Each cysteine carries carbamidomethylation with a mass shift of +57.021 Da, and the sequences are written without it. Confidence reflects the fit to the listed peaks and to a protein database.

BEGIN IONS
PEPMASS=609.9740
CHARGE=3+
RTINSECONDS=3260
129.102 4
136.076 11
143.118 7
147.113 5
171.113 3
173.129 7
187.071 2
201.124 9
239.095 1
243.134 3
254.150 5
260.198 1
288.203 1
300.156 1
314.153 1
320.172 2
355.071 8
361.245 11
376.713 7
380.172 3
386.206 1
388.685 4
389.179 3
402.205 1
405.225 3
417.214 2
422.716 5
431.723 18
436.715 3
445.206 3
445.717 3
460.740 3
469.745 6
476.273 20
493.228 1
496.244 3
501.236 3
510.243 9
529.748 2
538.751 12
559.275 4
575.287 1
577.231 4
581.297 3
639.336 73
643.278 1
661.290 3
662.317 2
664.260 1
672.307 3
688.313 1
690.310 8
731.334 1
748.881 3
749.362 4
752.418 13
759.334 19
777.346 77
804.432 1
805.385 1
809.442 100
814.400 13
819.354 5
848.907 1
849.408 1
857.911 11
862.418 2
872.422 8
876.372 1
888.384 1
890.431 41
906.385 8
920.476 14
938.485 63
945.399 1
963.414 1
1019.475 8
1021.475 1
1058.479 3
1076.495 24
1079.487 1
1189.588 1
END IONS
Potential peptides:
#1 LSMKDDSIEGIYDTLK (prob. 0.99)
Modifications: none
Elemental formula: C79H130N18O29S
Monoisotopic mass: 1826.8972 Da
Error: +1.6 ppm
Backbone bonds with an ion: 14 of 15
Protein match: Ribonucleoside-diphosphate reductase large subunit (RRM1, P23921)
Species: Homo sapiens
Neutral mass: 1826.900 Da
Fragment ions:
- y(7), 809.442
- b(7), 777.346
- y(5), 639.336
- y(8), 938.485
- b(8), 890.431
- b(10), 1076.495
- y(4), 476.273
- b(7)-H2O, 759.334
- y(8)-H2O, 920.476
- y(6), 752.418
- y(14)++, 814.400
- b(10)++, 538.751
- Imm-Y, 136.076
- y(15)++, 857.911
- y(3), 361.245
- b(2), 201.124
- b(9)++, 510.243
- b(8)-H2O, 872.422
- b(9), 1019.475
- b(6), 690.310
- internal-GI-CO, 143.118
- a(2), 173.129
- y(6)++, 376.713
- y(8)++, 469.745
- y(1), 147.113
- y(1)-H2O, 129.102
- b(8)-H2O++, 436.715
- b(10)-H2O, 1058.479
- b(7)++, 389.179
- internal-GI, 171.113
- y(13)++, 748.881
- b(6)-H2O, 672.307
- y(8)-H2O++, 460.740
- b(7)-H2O++, 380.172
- y(7)++, 405.225
- internal-IE, 243.134
- b(9)-H2O++, 501.236
- b(8)++, 445.717
- y(5)++, 320.172
- internal-EG, 187.071
- a(6), 662.317
- b(10)-H2O++, 529.748
- y(2), 260.198
- y(15)-NH3++, 849.408
- b(5), 575.287
- b(11), 1189.588
- y(15)-H2O++, 848.907
- internal-IEG, 300.156
- internal-IYDT, 493.228
- b(3)-H2O, 314.153

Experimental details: The analysed material came from Homo sapiens. Precursor fragmentation: HCD.